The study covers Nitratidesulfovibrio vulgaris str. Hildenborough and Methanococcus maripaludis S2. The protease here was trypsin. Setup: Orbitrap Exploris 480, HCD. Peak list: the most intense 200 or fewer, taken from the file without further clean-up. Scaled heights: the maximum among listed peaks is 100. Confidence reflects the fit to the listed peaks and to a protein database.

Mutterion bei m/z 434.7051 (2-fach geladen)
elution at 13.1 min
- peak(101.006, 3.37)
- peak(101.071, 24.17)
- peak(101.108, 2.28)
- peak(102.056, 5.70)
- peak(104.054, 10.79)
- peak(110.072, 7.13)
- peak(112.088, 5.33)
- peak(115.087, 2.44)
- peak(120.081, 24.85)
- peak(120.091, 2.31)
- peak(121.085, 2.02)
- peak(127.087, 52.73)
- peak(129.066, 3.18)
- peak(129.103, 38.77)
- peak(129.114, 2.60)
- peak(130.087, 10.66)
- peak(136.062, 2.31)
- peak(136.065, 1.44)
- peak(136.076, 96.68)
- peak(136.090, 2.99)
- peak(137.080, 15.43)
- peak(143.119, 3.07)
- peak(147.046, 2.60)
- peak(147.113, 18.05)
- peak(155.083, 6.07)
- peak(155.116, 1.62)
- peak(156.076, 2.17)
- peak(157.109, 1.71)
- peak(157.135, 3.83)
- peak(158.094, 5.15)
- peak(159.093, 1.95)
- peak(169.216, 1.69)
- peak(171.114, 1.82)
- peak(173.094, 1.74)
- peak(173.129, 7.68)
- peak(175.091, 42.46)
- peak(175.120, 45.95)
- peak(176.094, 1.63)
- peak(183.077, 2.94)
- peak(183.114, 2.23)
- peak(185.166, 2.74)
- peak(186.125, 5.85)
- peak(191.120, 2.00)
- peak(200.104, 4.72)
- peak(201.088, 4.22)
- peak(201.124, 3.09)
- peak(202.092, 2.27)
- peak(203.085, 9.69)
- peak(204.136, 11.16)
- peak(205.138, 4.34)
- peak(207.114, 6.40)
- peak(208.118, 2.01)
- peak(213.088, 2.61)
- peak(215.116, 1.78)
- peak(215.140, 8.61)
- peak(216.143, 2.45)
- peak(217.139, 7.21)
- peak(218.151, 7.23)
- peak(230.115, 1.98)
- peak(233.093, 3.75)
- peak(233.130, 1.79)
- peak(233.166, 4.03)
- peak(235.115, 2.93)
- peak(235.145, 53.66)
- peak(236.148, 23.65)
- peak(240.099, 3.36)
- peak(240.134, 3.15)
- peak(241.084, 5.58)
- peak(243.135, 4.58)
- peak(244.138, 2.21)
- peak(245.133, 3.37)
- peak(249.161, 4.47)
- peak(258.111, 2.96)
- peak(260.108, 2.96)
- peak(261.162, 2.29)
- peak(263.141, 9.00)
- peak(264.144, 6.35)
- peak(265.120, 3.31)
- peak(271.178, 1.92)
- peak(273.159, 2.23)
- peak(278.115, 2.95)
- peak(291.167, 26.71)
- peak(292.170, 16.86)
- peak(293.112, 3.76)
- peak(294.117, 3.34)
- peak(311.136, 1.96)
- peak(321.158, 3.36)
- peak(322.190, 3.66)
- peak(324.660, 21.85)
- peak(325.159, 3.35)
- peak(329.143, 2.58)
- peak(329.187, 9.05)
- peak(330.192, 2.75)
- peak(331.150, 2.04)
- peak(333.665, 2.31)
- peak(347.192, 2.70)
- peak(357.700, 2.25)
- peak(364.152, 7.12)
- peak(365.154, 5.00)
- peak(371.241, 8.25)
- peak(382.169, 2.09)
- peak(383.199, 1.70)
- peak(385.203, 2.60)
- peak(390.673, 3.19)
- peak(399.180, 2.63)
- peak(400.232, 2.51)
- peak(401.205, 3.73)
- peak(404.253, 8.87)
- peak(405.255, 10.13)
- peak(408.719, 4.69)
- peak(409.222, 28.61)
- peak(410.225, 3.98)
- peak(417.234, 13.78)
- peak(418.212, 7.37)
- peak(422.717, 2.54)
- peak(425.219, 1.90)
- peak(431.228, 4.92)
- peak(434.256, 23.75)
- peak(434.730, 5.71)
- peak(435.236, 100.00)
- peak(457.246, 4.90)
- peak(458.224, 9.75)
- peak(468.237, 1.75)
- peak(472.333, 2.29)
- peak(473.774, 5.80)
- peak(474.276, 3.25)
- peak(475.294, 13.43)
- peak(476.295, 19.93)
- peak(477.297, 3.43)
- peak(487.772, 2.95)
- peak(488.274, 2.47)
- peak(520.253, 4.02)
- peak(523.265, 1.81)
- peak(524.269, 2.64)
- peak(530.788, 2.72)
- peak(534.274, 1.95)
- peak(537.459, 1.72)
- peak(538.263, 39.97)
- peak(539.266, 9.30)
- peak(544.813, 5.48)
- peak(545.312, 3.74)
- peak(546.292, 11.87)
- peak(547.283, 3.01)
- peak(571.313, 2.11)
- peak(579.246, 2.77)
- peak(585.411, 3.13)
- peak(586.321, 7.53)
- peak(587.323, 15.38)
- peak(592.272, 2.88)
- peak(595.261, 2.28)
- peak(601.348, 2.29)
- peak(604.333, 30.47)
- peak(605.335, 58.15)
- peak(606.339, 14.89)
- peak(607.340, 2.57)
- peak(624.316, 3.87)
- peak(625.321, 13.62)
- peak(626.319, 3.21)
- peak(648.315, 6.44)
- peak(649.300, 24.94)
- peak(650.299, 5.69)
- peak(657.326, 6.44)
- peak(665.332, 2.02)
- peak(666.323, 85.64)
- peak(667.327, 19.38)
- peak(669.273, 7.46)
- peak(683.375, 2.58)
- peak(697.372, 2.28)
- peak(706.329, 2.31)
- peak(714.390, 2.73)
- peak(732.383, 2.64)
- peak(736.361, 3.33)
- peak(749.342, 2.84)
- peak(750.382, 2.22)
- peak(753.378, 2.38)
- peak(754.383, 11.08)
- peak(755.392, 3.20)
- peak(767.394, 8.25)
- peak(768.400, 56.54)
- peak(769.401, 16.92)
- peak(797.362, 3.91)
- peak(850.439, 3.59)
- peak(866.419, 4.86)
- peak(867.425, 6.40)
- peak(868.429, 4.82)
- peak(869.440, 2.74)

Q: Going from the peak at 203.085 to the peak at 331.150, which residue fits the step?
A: Here the gap is 128.065, a match for glutamine (Q) with its residue mass of 128.059.

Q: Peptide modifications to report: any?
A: The answer is no.

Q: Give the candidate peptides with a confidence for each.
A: AMQESFR (99%)

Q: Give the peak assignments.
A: 666.32 [y5], 175.12 [y1], 175.09 [a2], 538.26 [y4], 409.22 [y3], 649.30 [y5-NH3], 120.08 [Imm-F], 101.07 [Imm-Q], 324.66 [y5-H2O²⁺], 667.33 [y5 isotope], 104.05 [Imm-M], 203.09 [b2], 539.27 [y4 isotope], 364.15 [internal ESF], 648.32 [y5-H2O], 102.06 [Imm-E], 650.30 [y5-NH3 isotope], 112.09 [Imm-R-NH3], 158.09 [y1-NH3], 520.25 [y4-H2O], 410.23 [y3 isotope], 797.36 [y6], 322.19 [y2], 325.16 [y5-H2O²⁺ isotope], 390.67 [y6-NH3²⁺], 129.11 [Imm-R], 333.67 [y5²⁺], 331.15 [b3], 121.09 [Imm-F isotope], 157.11 [y1-H2O], 176.09 [a2 isotope]
Likely interfering peptide: VYEALSGK, 2+, precursor 433.74. Ions: 147.11 [y1], 204.14 [y2], 263.14 [b2], 291.17 [y3], 404.25 [y4], 604.33 [y6], 767.39 [y7]